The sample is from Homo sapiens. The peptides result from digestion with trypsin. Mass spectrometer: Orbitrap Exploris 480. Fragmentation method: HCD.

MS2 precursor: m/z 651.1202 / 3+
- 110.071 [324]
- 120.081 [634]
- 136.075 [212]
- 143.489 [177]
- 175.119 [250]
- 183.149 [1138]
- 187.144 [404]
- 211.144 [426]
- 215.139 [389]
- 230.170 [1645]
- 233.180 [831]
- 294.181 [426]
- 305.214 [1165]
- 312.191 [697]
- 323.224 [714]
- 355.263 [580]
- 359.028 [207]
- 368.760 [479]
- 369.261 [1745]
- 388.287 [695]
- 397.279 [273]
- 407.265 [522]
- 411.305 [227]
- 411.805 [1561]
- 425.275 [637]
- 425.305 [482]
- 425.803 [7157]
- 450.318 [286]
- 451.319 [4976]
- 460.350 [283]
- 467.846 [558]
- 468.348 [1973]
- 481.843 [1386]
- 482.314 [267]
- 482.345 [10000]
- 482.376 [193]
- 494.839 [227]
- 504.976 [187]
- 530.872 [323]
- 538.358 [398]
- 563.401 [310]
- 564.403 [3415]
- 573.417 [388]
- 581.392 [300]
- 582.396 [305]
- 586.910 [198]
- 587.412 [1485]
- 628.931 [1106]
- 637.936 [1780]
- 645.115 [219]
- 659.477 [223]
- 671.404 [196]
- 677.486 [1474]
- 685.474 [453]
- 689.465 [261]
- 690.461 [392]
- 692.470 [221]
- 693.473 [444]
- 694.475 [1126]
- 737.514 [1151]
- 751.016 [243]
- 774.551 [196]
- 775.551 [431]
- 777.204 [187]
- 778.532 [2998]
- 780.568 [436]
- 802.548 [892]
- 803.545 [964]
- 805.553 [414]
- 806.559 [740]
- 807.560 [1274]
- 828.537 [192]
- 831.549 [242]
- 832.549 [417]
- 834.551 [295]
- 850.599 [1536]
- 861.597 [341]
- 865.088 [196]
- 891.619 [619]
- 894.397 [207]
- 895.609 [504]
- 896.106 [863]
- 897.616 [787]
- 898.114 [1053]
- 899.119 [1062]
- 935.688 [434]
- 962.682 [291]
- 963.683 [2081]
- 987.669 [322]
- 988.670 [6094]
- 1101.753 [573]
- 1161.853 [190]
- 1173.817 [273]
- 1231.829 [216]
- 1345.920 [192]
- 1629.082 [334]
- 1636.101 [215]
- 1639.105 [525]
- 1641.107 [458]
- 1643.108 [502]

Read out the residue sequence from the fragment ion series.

Precursor m/z 651.1202 at 3+ works out to 1950.339 Da neutral mass.

We read the y series from the C-terminus, starting from water plus a proton (19.018):
y1 451.319: +432.301 = K(+304.21)
y2 564.403: +113.084 = L/I
y3 677.486: +113.083 = L/I
y4 778.532: +101.046 = T
y5 891.619: +113.087 = L/I
y6 988.670: +97.051 = P
y7 1101.753: +113.083 = L/I
Delta mass, final y ion to intact peptide (MH+): 849.59 = a gap (could be K(+304.21) + L/I, after taking off the terminal +304.21, in either order)

b fragments, read from the N-terminus, starting with one proton (1.007):
b1 737.514: +736.507 = K(+304.21) with the terminal +304.21
b2 850.599: +113.085 = L/I
b3 963.683: +113.084 = L/I
b5 1173.817: +210.134 = a gap (could be L/I + P, in either order)

(tmtpro)-K(tmtpro)LIPITIIK(tmtpro), calculated mass 1950.343 Da, is the peptide that was matched. Note that the steps do not separate L from I.

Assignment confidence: 0.99
Peak annotations: int IP-CO (183.149), int IT-CO (187.144), int IP (211.144), int IT (215.139), int PIT-H2O (294.181), intact tag (305.214), int PIT (312.191), b1^2 (369.261), int IPIT (425.275), b2^2 (425.803), y1 (451.319), b3^2 (482.345), y6^2 (494.839), b4^2 (530.872), int PITII (538.358), y2 (564.403), b5^2 (587.412), b6-H2O^2 (628.931), b6^2 (637.936), p-H2O^3 (645.115), y3-H2O (659.477), y3 (677.486), b7-H2O^2 (685.474), b7^2 (694.475), b1 (737.514), b8^2 (751.016), y4 (778.532), b2 (850.599), y5 (891.619), a3 (935.688), b3 (963.683), y6 (988.670), y7 (1101.753), b5 (1173.817)